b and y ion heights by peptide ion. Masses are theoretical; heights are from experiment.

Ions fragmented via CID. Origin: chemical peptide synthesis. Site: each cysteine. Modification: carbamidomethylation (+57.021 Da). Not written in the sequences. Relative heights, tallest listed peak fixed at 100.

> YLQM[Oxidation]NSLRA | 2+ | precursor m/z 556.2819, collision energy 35
BEGIN PEAKS
m/z=948.493 ab=3 assignment=y8
m/z=866.408 ab=7 assignment=b7
m/z=835.409 ab=67 assignment=y7
m/z=753.324 ab=3 assignment=b6
m/z=707.350 ab=43 assignment=y6
m/z=666.292 ab=7 assignment=b5
m/z=560.315 ab=4 assignment=y5
m/z=511.758 ab=97 assignment=b8^2+
m/z=474.750 ab=20 assignment=y8^2+
m/z=446.272 ab=14 assignment=y4
m/z=418.208 ab=100 assignment=y7^2+
m/z=405.213 ab=15 assignment=b3
m/z=359.240 ab=16 assignment=y3
m/z=277.155 ab=25 assignment=b2
m/z=246.156 ab=26 assignment=y2
END PEAKS

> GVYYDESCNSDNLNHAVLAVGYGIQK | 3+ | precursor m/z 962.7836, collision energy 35
BEGIN PEAKS
m/z=1596.886 ab=2 assignment=y15
m/z=1517.585 ab=2 assignment=b13
m/z=1404.501 ab=2 assignment=b12
m/z=1370.619 ab=7 assignment=b25^2+
m/z=1369.759 ab=2 assignment=y13
m/z=1365.627 ab=23 assignment=y24^2+
m/z=1306.590 ab=5 assignment=b24^2+
m/z=1290.458 ab=4 assignment=b11
m/z=1284.095 ab=73 assignment=y23^2+
m/z=1255.716 ab=3 assignment=y12
m/z=1250.048 ab=4 assignment=b23^2+
m/z=1221.537 ab=8 assignment=b22^2+
m/z=1202.563 ab=100 assignment=y22^2+
m/z=1175.431 ab=8 assignment=b10
m/z=1145.050 ab=50 assignment=y21^2+
m/z=1140.005 ab=9 assignment=b21^2+
m/z=1118.657 ab=6 assignment=y11
m/z=1111.495 ab=31 assignment=b20^2+
m/z=1088.399 ab=3 assignment=b9
m/z=1080.529 ab=84 assignment=y20^2+
m/z=1061.960 ab=24 assignment=b19^2+
m/z=1047.620 ab=11 assignment=y10
m/z=1037.013 ab=43 assignment=y19^2+
m/z=1026.442 ab=17 assignment=b18^2+
m/z=974.356 ab=2 assignment=b8
m/z=969.900 ab=2 assignment=b17^2+
m/z=948.551 ab=61 assignment=y9
m/z=920.366 ab=9 assignment=b16^2+
m/z=899.976 ab=24 assignment=y17^2+
m/z=884.847 ab=2 assignment=b15^2+
m/z=856.460 ab=18 assignment=y16^2+
m/z=835.467 ab=29 assignment=y8
m/z=814.325 ab=6 assignment=b7
m/z=798.946 ab=19 assignment=y15^2+
m/z=764.430 ab=25 assignment=y7
m/z=741.925 ab=4 assignment=y14^2+
m/z=727.293 ab=8 assignment=b6
m/z=685.383 ab=5 assignment=y13^2+
m/z=665.362 ab=49 assignment=y6
m/z=628.362 ab=5 assignment=y12^2+
m/z=608.340 ab=9 assignment=y5
m/z=598.251 ab=5 assignment=b5
m/z=483.224 ab=3 assignment=b4
m/z=445.277 ab=7 assignment=y4
m/z=388.255 ab=2 assignment=y3
m/z=320.160 ab=5 assignment=b3
m/z=275.171 ab=2 assignment=y2
END PEAKS

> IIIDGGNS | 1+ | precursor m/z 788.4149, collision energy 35
BEGIN PEAKS
m/z=683.372 ab=100 assignment=b7
m/z=675.331 ab=11 assignment=y7
m/z=569.329 ab=34 assignment=b6
m/z=562.247 ab=96 assignment=y6
m/z=512.308 ab=14 assignment=b5
m/z=455.286 ab=39 assignment=b4
m/z=449.163 ab=47 assignment=y5
m/z=340.259 ab=3 assignment=b3
m/z=334.136 ab=4 assignment=y4
m/z=227.175 ab=4 assignment=b2
END PEAKS

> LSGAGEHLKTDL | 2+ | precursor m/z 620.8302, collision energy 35
BEGIN PEAKS
m/z=1127.569 ab=4 assignment=y11
m/z=1109.559 ab=2 assignment=b11
m/z=1040.537 ab=8 assignment=y10
m/z=994.532 ab=3 assignment=b10
m/z=983.516 ab=1 assignment=y9
m/z=912.479 ab=15 assignment=y8
m/z=893.484 ab=25 assignment=b9
m/z=855.457 ab=4 assignment=y7
m/z=765.389 ab=25 assignment=b8
m/z=726.414 ab=18 assignment=y6
m/z=652.305 ab=14 assignment=b7
m/z=589.356 ab=18 assignment=y5
m/z=564.288 ab=61 assignment=y11^2+
m/z=555.283 ab=100 assignment=b11^2+
m/z=520.772 ab=44 assignment=y10^2+
m/z=515.246 ab=3 assignment=b6
m/z=497.769 ab=21 assignment=b10^2+
m/z=492.261 ab=4 assignment=y9^2+
m/z=476.271 ab=21 assignment=y4
m/z=456.743 ab=2 assignment=y8^2+
m/z=447.246 ab=5 assignment=b9^2+
m/z=386.203 ab=1 assignment=b5
m/z=348.177 ab=7 assignment=y3
m/z=329.182 ab=3 assignment=b4
m/z=258.145 ab=1 assignment=b3
m/z=247.129 ab=4 assignment=y2
m/z=201.123 ab=4 assignment=b2
END PEAKS

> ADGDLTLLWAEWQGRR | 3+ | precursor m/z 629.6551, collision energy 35
BEGIN PEAKS
m/z=908.460 ab=14 assignment=y15^2+
m/z=850.947 ab=100 assignment=y14^2+
m/z=822.436 ab=11 assignment=y13^2+
m/z=799.420 ab=1 assignment=b8
m/z=764.923 ab=53 assignment=y12^2+
m/z=708.381 ab=79 assignment=y11^2+
m/z=686.336 ab=1 assignment=b7
m/z=657.857 ab=15 assignment=y10^2+
m/z=601.315 ab=31 assignment=y9^2+
m/z=573.251 ab=3 assignment=b6
m/z=544.773 ab=8 assignment=y8^2+
m/z=516.300 ab=1 assignment=y4
m/z=472.204 ab=5 assignment=b5
m/z=451.733 ab=3 assignment=y7^2+
m/z=416.215 ab=1 assignment=y6^2+
m/z=359.120 ab=3 assignment=b4
m/z=244.093 ab=1 assignment=b3
m/z=187.071 ab=2 assignment=b2
END PEAKS

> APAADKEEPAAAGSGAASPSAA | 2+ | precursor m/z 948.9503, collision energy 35
BEGIN PEAKS
m/z=1728.803 ab=2 assignment=y20
m/z=1657.766 ab=2 assignment=y19
m/z=1586.729 ab=4 assignment=y18
m/z=1552.724 ab=89 assignment=b18
m/z=1471.702 ab=9 assignment=y17
m/z=1465.692 ab=51 assignment=b17
m/z=1394.655 ab=26 assignment=b16
m/z=1343.607 ab=3 assignment=y16
m/z=1323.618 ab=9 assignment=b15
m/z=1266.596 ab=21 assignment=b14
m/z=1214.565 ab=8 assignment=y15
m/z=1179.564 ab=14 assignment=b13
m/z=1122.543 ab=74 assignment=b12
m/z=1085.522 ab=88 assignment=y14
m/z=1051.505 ab=61 assignment=b11
m/z=988.469 ab=2 assignment=y13
m/z=980.468 ab=31 assignment=b10
m/z=917.432 ab=20 assignment=y12
m/z=913.432 ab=7 assignment=y21^2+
m/z=909.431 ab=4 assignment=b9
m/z=904.427 ab=33 assignment=b21^2+
m/z=868.908 ab=17 assignment=b20^2+
m/z=864.905 ab=3 assignment=y20^2+
m/z=846.395 ab=40 assignment=y11
m/z=829.387 ab=7 assignment=y19^2+
m/z=825.392 ab=4 assignment=b19^2+
m/z=812.378 ab=100 assignment=b8
m/z=776.866 ab=24 assignment=b18^2+
m/z=775.358 ab=39 assignment=y10
m/z=733.350 ab=6 assignment=b17^2+
m/z=718.337 ab=7 assignment=y9
m/z=697.831 ab=4 assignment=b16^2+
m/z=683.336 ab=9 assignment=b7
m/z=662.312 ab=1 assignment=b15^2+
m/z=631.305 ab=10 assignment=y8
m/z=574.283 ab=3 assignment=y7
m/z=554.293 ab=6 assignment=b6
m/z=503.246 ab=5 assignment=y6
m/z=432.209 ab=23 assignment=y5
m/z=426.198 ab=6 assignment=b5
m/z=345.177 ab=39 assignment=y4
m/z=311.171 ab=1 assignment=b4
END PEAKS

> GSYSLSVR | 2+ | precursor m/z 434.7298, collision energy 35
BEGIN PEAKS
m/z=724.399 ab=41 assignment=y6
m/z=694.341 ab=7 assignment=b7
m/z=595.272 ab=11 assignment=b6
m/z=561.336 ab=86 assignment=y5
m/z=508.240 ab=40 assignment=b5
m/z=474.303 ab=56 assignment=y4
m/z=406.219 ab=11 assignment=y7^2+
m/z=395.156 ab=33 assignment=b4
m/z=362.703 ab=96 assignment=y6^2+
m/z=361.219 ab=100 assignment=y3
m/z=308.124 ab=10 assignment=b3
m/z=274.187 ab=19 assignment=y2
m/z=175.119 ab=17 assignment=y1
m/z=145.061 ab=7 assignment=b2
END PEAKS

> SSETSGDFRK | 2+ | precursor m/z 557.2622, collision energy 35
BEGIN PEAKS
m/z=967.412 ab=19 assignment=b9
m/z=939.453 ab=15 assignment=y8
m/z=811.310 ab=29 assignment=b8
m/z=810.410 ab=71 assignment=y7
m/z=709.363 ab=82 assignment=y6
m/z=664.242 ab=29 assignment=b7
m/z=622.331 ab=51 assignment=y5
m/z=565.309 ab=6 assignment=y4
m/z=549.215 ab=66 assignment=b6
m/z=513.746 ab=39 assignment=y9^2+
m/z=492.194 ab=13 assignment=b5
m/z=484.209 ab=11 assignment=b9^2+
m/z=470.230 ab=73 assignment=y8^2+
m/z=450.282 ab=100 assignment=y3
m/z=405.162 ab=46 assignment=b4
m/z=355.185 ab=6 assignment=y6^2+
m/z=311.669 ab=2 assignment=y5^2+
m/z=304.114 ab=6 assignment=b3
m/z=303.214 ab=3 assignment=y2
m/z=175.071 ab=7 assignment=b2
END PEAKS

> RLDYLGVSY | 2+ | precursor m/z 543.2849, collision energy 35
BEGIN PEAKS
m/z=904.489 ab=29 assignment=b8
m/z=817.457 ab=100 assignment=b7
m/z=816.377 ab=2 assignment=y7
m/z=718.388 ab=5 assignment=b6
m/z=701.350 ab=1 assignment=y6
m/z=661.367 ab=11 assignment=b5
m/z=538.287 ab=3 assignment=y5
m/z=452.748 ab=29 assignment=b8^2+
m/z=425.203 ab=7 assignment=y4
m/z=409.232 ab=7 assignment=b7^2+
m/z=385.219 ab=3 assignment=b3
m/z=368.182 ab=2 assignment=y3
m/z=270.192 ab=6 assignment=b2
m/z=269.113 ab=67 assignment=y2
m/z=182.081 ab=18 assignment=y1
END PEAKS

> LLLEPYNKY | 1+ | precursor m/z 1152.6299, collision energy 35
BEGIN PEAKS
m/z=1039.546 ab=2 assignment=y8
m/z=971.556 ab=23 assignment=b8
m/z=926.462 ab=18 assignment=y7
m/z=843.461 ab=11 assignment=b7
m/z=813.378 ab=6 assignment=y6
m/z=729.418 ab=6 assignment=b6
m/z=684.335 ab=100 assignment=y5
m/z=587.282 ab=3 assignment=y4
m/z=566.355 ab=2 assignment=b5
m/z=469.302 ab=2 assignment=b4
m/z=424.219 ab=4 assignment=y3
END PEAKS

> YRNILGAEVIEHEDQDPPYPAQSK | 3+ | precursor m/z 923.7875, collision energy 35
BEGIN PEAKS
m/z=1882.893 ab=2 assignment=b16
m/z=1395.738 ab=2 assignment=b12
m/z=1374.617 ab=2 assignment=y12
m/z=1268.609 ab=2 assignment=b22^2+
m/z=1258.679 ab=8 assignment=b11
m/z=1245.575 ab=3 assignment=y11
m/z=1225.595 ab=3 assignment=y22^2+
m/z=1204.579 ab=5 assignment=b21^2+
m/z=1130.548 ab=9 assignment=y10
m/z=1129.636 ab=8 assignment=b10
m/z=1120.535 ab=22 assignment=b19^2+
m/z=1112.032 ab=2 assignment=y20^2+
m/z=1055.490 ab=1 assignment=y19^2+
m/z=1039.003 ab=1 assignment=b18^2+
m/z=1016.552 ab=5 assignment=b9
m/z=1002.489 ab=3 assignment=y9
m/z=991.461 ab=3 assignment=y17^2+
m/z=990.477 ab=5 assignment=b17^2+
m/z=941.950 ab=100 assignment=b16^2+
m/z=917.484 ab=2 assignment=b8
m/z=887.462 ab=81 assignment=y8
m/z=884.437 ab=11 assignment=b15^2+
m/z=877.405 ab=3 assignment=y15^2+
m/z=820.863 ab=18 assignment=y14^2+
m/z=790.409 ab=3 assignment=y7
m/z=788.441 ab=3 assignment=b7
m/z=762.894 ab=5 assignment=b13^2+
m/z=756.342 ab=5 assignment=y13^2+
m/z=717.404 ab=1 assignment=b6
m/z=698.373 ab=7 assignment=b12^2+
m/z=693.357 ab=2 assignment=y6
m/z=687.812 ab=1 assignment=y12^2+
m/z=660.383 ab=4 assignment=b5
m/z=623.291 ab=3 assignment=y11^2+
m/z=547.299 ab=2 assignment=b4
m/z=530.293 ab=12 assignment=y5
m/z=459.246 ab=1 assignment=b8^2+
END PEAKS

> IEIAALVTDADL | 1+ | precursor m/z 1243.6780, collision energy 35
BEGIN PEAKS
m/z=1130.594 ab=3 assignment=y11
m/z=1112.583 ab=100 assignment=b11
m/z=1001.551 ab=4 assignment=y10
m/z=997.556 ab=70 assignment=b10
m/z=926.519 ab=37 assignment=b9
m/z=888.467 ab=3 assignment=y9
m/z=817.430 ab=5 assignment=y8
m/z=811.492 ab=16 assignment=b8
m/z=746.393 ab=6 assignment=y7
m/z=710.445 ab=45 assignment=b7
m/z=633.309 ab=3 assignment=y6
m/z=611.376 ab=15 assignment=b6
m/z=534.241 ab=1 assignment=y5
m/z=498.292 ab=7 assignment=b5
END PEAKS